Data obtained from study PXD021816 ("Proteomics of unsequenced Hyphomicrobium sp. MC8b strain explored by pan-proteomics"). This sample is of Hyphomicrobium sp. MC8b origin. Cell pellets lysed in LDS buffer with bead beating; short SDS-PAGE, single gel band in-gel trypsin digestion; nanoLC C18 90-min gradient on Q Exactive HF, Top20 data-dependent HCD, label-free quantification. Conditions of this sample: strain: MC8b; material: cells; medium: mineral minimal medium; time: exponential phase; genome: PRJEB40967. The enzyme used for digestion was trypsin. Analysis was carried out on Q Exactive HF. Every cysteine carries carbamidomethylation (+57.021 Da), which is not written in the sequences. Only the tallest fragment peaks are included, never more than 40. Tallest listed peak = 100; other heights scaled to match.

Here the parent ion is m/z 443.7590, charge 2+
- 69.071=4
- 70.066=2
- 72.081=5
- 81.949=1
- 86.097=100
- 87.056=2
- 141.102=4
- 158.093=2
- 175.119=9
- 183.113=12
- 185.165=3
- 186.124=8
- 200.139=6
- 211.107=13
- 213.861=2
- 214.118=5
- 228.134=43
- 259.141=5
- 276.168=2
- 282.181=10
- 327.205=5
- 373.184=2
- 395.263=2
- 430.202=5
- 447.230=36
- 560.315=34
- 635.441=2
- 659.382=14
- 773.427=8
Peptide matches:
* INVIGNTR (confidence 0.99)
Mods: none | Share of listed intensity explained: 88% | Bonds covered: 6 of 7 | Order taken from the database: G5-N6
Identified fragments: y1 at 175.12, y2 at 276.17, y4 at 447.23, y5 at 560.32, y6 at 659.38, y7 at 773.43, b2 at 228.13, b3 at 327.21, y1-NH3 at 158.09, y2-NH3 at 259.14, y3-NH3 at 373.18, y4-NH3 at 430.20, b2-NH3 at 211.11, a2 at 200.14, int. NV-CO at 186.12, int. NV at 214.12, V immonium at 72.08, L/I immonium at 86.10, N immonium at 87.06